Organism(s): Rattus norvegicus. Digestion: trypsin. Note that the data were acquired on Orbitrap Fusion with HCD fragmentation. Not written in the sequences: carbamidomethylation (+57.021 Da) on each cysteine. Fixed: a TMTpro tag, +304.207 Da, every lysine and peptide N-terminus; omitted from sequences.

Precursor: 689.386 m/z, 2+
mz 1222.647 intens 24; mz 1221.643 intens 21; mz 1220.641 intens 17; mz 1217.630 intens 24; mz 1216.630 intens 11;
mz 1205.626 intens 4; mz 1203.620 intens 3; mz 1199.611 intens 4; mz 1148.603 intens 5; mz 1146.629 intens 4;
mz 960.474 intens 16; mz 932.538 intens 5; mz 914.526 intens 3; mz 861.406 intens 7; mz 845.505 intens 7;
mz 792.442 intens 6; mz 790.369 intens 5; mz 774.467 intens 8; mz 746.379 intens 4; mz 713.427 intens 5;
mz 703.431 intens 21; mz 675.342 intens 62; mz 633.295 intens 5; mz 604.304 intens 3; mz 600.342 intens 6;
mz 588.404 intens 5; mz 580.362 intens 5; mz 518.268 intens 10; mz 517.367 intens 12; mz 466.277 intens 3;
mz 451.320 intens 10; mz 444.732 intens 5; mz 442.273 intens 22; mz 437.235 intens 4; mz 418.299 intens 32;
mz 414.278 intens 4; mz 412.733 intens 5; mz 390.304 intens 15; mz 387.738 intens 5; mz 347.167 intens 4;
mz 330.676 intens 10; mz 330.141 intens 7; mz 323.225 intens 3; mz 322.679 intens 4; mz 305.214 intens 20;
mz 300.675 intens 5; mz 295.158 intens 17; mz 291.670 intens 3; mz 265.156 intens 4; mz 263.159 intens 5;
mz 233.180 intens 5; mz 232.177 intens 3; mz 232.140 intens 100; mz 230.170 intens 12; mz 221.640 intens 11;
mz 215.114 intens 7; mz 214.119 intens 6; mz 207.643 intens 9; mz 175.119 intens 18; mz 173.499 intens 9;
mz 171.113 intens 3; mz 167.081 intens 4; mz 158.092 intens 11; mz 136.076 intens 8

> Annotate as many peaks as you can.
mz,ion
175.119,y1
232.140,y2
347.167,y3
604.304,y6
675.342,y7
790.369,y8
861.406,y9
960.474,y10
418.299,b1
517.367,b2
588.404,b3
703.431,b4
774.467,b5
845.505,b6
932.538,b7
1146.629,b9
158.092,y1-NH3
215.114,y2-NH3
330.141,y3-NH3
914.526,b7-H2O
390.304,a1
171.113,internal VA
305.214,whole tag

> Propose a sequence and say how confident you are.
1. IVADAASVDGR, 99%

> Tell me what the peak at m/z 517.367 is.
Ion: b2. m/z: 517.367. Corresponds to the first 2 residues (IV), charge 1+.

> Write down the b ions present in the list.
b1, b2, b3, b4, b5, b6, b7 and b9.

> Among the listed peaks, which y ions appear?
y1, y2, y3, y6, y7, y8, y9 and y10.